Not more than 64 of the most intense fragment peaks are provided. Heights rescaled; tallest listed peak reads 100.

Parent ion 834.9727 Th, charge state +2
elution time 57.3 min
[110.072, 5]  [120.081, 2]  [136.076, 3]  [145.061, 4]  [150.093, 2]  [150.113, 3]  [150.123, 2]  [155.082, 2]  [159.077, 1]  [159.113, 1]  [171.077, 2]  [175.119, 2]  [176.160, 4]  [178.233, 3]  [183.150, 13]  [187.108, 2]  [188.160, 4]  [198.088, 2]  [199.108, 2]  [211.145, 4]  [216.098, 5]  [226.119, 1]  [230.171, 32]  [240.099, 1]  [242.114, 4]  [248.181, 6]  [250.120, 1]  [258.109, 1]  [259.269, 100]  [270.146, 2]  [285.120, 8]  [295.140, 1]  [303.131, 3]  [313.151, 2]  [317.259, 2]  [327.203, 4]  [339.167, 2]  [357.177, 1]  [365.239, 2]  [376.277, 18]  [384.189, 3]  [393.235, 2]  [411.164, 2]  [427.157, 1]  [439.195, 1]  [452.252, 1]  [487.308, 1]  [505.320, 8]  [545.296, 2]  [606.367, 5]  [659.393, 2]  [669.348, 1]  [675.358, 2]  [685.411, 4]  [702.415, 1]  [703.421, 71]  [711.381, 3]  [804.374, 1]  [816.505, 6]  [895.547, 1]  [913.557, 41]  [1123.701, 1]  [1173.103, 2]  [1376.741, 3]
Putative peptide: SGASVSGPIPLPTEK(tmt), 99%
Chemical formula: C71[13C]4H126N17[15N]O24 | Calculated mass: 1667.9297 Da | Mass error: +0.7 ppm | Bond coverage: 10 of 14 | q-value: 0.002 | Source protein: Small ribosomal subunit protein uS10 (rpsJ, P21471) | Protein positions: 32-46 | Taxon: Bacillus subtilis | Precursor neutral mass: 1667.931 Da
Identified fragments:
- b2, 145.061
- internal-GP, 155.082
- internal-AS, 159.077
- internal-SV-CO, 159.113
- internal-PI-CO, 183.150
- internal-SV, 187.108
- b3-H2O, 198.088
- internal-PT, 199.108
- internal-PI, 211.145
- b3, 216.098
- intact tag, 230.171
- internal-SGP, 242.114
- b4-H2O, 285.120
- b4, 303.131
- y1, 376.277
- b5-H2O, 384.189
- y2-H2O, 487.308
- y2, 505.320
- y3, 606.367
- y4-H2O, 685.411
- y4, 703.421
- y5, 816.505
- y6-H2O, 895.547
- y6, 913.557
- y8, 1123.701

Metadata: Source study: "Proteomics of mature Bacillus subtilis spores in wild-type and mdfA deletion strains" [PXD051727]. The analysed material came from Bacillus subtilis PY79. Sample conditions: strain: PY79; material: mature spores; extract: high pH reversed-phase peptide fraction; fraction: 4. Proteolytic enzyme: trypsin. Instrument | Orbitrap Fusion.